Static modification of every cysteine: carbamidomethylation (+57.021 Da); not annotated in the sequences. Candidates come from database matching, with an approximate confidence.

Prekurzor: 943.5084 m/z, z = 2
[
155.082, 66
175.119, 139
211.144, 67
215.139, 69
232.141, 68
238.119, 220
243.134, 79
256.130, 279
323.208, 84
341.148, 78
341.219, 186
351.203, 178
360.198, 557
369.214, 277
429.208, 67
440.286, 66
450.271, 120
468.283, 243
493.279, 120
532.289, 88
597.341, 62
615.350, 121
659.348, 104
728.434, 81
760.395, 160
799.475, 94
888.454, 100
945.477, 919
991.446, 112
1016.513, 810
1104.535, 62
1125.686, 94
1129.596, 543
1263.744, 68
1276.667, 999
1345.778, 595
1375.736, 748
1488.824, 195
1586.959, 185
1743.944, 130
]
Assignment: AAPGTIVFLAGQTALDGAGR 0.99
Mods: none | Error: -1.9 ppm | Intensity explained: 74% | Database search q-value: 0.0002 | Source protein: Enamine/imine deaminase (yabJ3, A0ABY3Z282) | Species: Streptomyces rimosus | Precursor neutral mass: 1885.002 Da | Residues whose order the peaks leave open: P3-T5, A14-D16, G17-A18
Identified fragments: y13 at 1276.67, y10 at 945.48, y11 at 1016.51, y14 at 1375.74, y4 at 360.20, y12 at 1129.60, int(PGT) at 256.13, int(PGTI) at 369.21, int(PGTIV) at 468.28, int(PGT-H2O) at 238.12, y15 at 1488.82, y8 at 760.40, y1 at 175.12, y18 at 1743.94, int(PGTIVF) at 615.35, b6-H2O at 493.28, y7 at 659.35, y9 at 888.45, int(TI) at 215.14, y2 at 232.14, int(PG) at 155.08

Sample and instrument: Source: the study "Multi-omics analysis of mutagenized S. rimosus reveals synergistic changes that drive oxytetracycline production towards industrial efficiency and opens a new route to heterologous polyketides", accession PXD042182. The biological source of the sample is Streptomyces rimosus subsp. rimosus. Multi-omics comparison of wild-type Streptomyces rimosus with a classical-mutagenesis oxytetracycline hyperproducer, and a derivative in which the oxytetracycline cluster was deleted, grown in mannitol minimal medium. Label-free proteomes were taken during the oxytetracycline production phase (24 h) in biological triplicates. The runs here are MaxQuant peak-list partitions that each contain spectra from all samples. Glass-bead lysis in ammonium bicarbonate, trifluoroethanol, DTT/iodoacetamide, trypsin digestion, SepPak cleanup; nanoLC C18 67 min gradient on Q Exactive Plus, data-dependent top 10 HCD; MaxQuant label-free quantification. The sample: material: cells. Proteins were proteolysed with trypsin. These are deconvoluted peaks, so an ion of higher charge, the precursor included, can appear at its 1+ m/z.